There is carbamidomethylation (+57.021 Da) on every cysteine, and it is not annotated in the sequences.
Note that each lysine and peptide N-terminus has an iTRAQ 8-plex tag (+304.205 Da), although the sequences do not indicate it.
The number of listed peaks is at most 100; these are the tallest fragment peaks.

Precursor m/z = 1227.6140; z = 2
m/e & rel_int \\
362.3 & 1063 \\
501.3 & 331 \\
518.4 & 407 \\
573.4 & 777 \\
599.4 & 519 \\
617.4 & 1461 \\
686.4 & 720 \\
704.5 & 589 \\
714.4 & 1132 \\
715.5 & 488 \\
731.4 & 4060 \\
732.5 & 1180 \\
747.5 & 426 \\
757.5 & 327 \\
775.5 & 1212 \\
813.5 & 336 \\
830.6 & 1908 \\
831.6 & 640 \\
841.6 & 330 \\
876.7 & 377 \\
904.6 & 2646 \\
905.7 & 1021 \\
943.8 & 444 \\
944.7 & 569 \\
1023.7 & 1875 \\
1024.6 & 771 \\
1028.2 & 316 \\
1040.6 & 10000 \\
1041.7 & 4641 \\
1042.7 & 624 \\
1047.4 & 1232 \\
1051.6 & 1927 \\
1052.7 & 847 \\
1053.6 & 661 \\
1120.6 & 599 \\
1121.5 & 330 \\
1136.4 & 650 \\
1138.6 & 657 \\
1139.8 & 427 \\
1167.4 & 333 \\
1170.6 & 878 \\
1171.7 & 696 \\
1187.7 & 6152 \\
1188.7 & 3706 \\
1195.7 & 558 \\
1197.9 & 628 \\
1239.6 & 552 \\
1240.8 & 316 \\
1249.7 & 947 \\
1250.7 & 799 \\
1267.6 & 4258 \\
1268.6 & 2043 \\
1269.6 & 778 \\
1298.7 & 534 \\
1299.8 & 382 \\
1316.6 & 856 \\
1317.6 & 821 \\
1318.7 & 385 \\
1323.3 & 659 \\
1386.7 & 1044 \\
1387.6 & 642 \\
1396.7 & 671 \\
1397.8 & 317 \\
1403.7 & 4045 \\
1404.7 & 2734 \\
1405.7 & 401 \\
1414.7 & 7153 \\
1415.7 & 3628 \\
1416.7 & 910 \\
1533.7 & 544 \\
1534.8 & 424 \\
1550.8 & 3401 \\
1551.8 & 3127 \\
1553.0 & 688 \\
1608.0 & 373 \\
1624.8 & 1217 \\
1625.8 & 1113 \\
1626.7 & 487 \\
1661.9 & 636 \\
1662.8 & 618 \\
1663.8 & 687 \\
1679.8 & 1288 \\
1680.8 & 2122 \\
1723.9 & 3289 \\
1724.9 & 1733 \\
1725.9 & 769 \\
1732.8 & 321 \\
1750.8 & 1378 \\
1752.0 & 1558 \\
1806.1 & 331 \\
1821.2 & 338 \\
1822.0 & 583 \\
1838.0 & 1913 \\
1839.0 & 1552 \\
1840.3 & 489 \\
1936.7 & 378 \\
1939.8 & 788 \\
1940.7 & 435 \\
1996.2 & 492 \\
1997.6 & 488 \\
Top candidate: GPGTSAEFSEFPLVNVNDNR [99%]
PTMs: only the fixed ones | Error: +0.2 ppm | Share of listed intensity explained: 82% | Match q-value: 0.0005 | Precursor neutral mass: 2453.213 Da | Stretches of unproven order: P2-S5, P12-L13, N15-V16, N17-R20
Peak annotations: {"362.3": "b1", "501.3": "y4-NH3", "518.4": "y4", "617.4": "y5 or b4", "686.4": "b5-H2O", "704.5": "b5", "714.4": "y6-NH3", "715.5": "y6-NH3+i", "731.4": "y6", "732.5": "y6+i", "747.5": "a6", "757.5": "b6-H2O", "775.5": "b6", "813.5": "y7-NH3", "830.6": "y7", "831.6": "y7+i", "904.6": "b7", "905.7": "b7+i", "1023.7": "a8 or y9-NH3", "1040.6": "y9", "1041.7": "y9+i", "1047.4": "y19²⁺", "1051.6": "b8", "1052.7": "b8+i", "1120.6": "b9-H2O", "1121.5": "b9-H2O+i", "1138.6": "b9", "1139.8": "b9+i", "1170.6": "y10-NH3", "1171.7": "y10-NH3+i", "1187.7": "y10", "1188.7": "y10+i", "1239.6": "a10", "1249.7": "b10-H2O", "1250.7": "b10-H2O+i", "1267.6": "b10", "1268.6": "b10+i", "1298.7": "y11-H2O", "1299.8": "y11-H2O+i", "1316.6": "y11", "1317.6": "y11+i", "1386.7": "y12-NH3 or a11", "1396.7": "b11-H2O", "1397.8": "b11-H2O+i", "1403.7": "y12", "1404.7": "y12+i", "1414.7": "b11", "1415.7": "b11+i", "1533.7": "y13-NH3", "1534.8": "y13-NH3+i", "1550.8": "y13", "1551.8": "y13+i", "1624.8": "b13", "1625.8": "b13+i", "1661.9": "y14-H2O", "1679.8": "y14", "1723.9": "b14", "1724.9": "b14+i", "1732.8": "y15-H2O", "1750.8": "y15", "1752.0": "y15+i", "1838.0": "b15 or y16"}

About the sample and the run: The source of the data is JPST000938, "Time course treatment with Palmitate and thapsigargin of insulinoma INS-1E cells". Origin (species): Rattus rattus. Sample conditions: material: INS-1E insulinoma cells; strain: INS-1E. Proteolysis was carried out with trypsin. The instrument was LTQ Orbitrap Velos, and the fragmentation method was CID. MS2 resolution: low (0.5 m/z tolerance).